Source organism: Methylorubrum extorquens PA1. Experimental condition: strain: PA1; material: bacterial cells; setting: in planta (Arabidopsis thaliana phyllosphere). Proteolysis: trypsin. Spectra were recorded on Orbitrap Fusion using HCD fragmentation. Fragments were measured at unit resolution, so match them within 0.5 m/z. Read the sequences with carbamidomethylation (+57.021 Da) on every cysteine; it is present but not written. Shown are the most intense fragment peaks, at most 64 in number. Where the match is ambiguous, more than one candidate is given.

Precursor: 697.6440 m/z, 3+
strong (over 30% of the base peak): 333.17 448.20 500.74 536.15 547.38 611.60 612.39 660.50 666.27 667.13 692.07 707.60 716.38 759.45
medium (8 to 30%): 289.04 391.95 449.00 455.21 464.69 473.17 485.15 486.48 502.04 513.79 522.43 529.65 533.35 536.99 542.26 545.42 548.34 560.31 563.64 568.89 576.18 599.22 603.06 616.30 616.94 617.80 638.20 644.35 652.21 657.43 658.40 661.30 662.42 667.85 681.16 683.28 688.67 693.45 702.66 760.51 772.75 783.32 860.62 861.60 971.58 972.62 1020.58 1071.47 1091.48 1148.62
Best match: KGCDHGQCGACTVLVN(deam)GTR (almost certain)
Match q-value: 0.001
Observed mass: 2089.910 Da
Order not shown by the fragments: K1-Q7, G17-R19
Fragment assignments: y3 (333.17), y4 (448.20), y5 (547.38), y6 (660.50), y7 (759.45), y8 (860.62), y9 (1020.58), y10 (1091.48), y11 (1148.62), b7 (783.32), b9²⁺ (500.74), b10 (1071.47), b10²⁺ (536.15), b11²⁺ (616.30), b12²⁺ (667.13), b13²⁺ (716.38), b14²⁺ (772.75), b6-NH3 (638.20), b13-H2O²⁺ (707.60), precursor-H2O³⁺ (692.07), y5 iso1 (548.34)